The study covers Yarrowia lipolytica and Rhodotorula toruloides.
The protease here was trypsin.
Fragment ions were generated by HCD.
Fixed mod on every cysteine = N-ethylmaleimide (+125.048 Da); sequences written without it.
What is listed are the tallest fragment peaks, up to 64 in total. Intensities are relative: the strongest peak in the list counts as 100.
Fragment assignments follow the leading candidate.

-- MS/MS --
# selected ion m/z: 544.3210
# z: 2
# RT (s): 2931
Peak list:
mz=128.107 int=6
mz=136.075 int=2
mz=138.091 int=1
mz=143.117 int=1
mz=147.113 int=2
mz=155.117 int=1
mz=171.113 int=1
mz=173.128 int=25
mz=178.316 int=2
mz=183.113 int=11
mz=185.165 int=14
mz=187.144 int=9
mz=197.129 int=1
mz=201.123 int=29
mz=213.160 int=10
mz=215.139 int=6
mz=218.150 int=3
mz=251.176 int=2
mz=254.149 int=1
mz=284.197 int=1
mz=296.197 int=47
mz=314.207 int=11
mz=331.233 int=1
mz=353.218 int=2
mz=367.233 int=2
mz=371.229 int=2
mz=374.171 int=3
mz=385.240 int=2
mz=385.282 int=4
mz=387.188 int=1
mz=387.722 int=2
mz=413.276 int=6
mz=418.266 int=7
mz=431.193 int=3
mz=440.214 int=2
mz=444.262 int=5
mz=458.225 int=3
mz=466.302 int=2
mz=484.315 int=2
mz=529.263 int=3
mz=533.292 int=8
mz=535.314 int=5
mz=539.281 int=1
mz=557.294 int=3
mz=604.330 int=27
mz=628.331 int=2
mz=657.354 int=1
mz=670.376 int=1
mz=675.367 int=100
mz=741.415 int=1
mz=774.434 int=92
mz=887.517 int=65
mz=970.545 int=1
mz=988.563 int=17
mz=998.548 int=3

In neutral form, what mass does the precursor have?
It comes to 1086.627 Da, via (m/z − 1.00728) × 2.

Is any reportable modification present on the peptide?
No, none to report.

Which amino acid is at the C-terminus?
Lysine, i.e. K.

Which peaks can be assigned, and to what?
143.117,internal-VA-CO
147.113,y1
171.113,internal-VA
173.128,a2
183.113,b2-H2O
185.165,internal-IV-CO
187.144,internal-TI-CO
197.129,internal-TI-H2O
201.123,b2
213.160,internal-IV
215.139,internal-TI
218.150,y2
284.197,internal-IVA
296.197,b3-H2O
314.207,b3
331.233,y3
385.282,a4
387.188,internal-ADSL
387.722,y8 2+
413.276,b4
418.266,y4
444.262,y9 2+
466.302,b5-H2O
484.315,b5
533.292,y5
535.314,prec-H2O 2+
604.330,y6
657.354,y7-H2O
670.376,b7
675.367,y7
774.434,y8
887.517,y9
988.563,y10

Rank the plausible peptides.
VTIVAADSLAK [99%]

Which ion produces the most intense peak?
m/z 675.367 is labelled y7, which refers to the last 7 residues (AADSLAK), charge 1+.

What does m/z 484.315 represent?
Assignment for m/z 484.315: b5, i.e. the first 5 residues (VTIVA), charge 1+.

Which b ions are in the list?
b2, b3, b4, b5 and b7.